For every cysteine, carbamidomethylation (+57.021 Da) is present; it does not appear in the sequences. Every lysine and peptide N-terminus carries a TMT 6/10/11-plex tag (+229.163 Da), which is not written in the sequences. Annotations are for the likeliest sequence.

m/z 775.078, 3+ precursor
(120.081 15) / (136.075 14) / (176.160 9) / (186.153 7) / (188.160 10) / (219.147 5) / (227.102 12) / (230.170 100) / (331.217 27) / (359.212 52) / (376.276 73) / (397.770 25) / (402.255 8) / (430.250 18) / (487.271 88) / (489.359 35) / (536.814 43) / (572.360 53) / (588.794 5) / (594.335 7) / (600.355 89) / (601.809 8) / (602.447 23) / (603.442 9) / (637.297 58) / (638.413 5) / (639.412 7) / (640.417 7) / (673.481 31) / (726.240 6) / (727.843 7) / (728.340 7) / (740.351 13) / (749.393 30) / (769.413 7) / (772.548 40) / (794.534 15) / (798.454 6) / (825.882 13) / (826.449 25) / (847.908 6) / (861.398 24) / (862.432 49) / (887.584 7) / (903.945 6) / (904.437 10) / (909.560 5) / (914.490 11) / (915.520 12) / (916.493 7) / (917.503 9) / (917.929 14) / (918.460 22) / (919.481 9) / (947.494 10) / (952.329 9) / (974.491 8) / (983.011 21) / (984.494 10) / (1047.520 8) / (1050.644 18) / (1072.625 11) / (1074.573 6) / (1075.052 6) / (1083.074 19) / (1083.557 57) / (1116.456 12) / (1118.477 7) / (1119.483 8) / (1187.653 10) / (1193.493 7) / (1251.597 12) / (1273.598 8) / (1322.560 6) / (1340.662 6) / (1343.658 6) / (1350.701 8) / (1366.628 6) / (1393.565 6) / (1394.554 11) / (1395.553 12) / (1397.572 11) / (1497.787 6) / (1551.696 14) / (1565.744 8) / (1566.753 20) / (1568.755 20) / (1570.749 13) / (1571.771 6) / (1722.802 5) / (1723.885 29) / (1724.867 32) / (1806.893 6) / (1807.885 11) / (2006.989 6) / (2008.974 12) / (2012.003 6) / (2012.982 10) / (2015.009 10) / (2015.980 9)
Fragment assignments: 120.08 imm F | 136.08 imm Y | 227.10 internal PE | 230.17 tag ion | 331.22 a1 | 359.21 b1 | 376.28 y1 | 402.26 a2 | 430.25 b2 | 487.27 b3 | 489.36 y2 | 572.36 a4 | 594.34 y8 2+ | 600.36 b4 | 602.45 y3 | 673.48 y4 | 749.39 y10 2+ | 769.41 precursor-NH3 3+ | 772.55 y5 | 798.45 a6 | 826.45 b6 | 862.43 y12 2+ | 887.58 y6 | 947.49 y14 2+ | 974.49 y15-NH3 2+ | 983.01 y15 2+ | 1050.64 y7 | 1187.65 y8 | 1273.60 b9 | 1350.70 y9 | 1497.79 y10 | 1551.70 b11 | 1723.89 y12
Plausible peptides:
1) EAGIPEFYDYDVALIK + a sodium ion in place of a proton (+21.982 Da) (site open) | 90%
From protein: Complement factor B (CFB, P00751); Organism: Homo sapiens; Precursor neutral mass: 2322.212 Da

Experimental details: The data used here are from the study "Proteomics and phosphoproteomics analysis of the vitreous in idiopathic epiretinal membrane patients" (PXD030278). Organism(s): Homo sapiens. Vitreous lysed with protease and phosphatase inhibitors, acetone-precipitated, trypsin-digested, TMT-labelled, high-pH RP fractionated into 9 fractions, IMAC phosphopeptide enrichment; nanoLC-MS/MS on Orbitrap Exploris 480 with FAIMS, DDA HCD. Proteins were digested with trypsin. The fragmentation method was HCD, and the measurements were made on Orbitrap Exploris 480.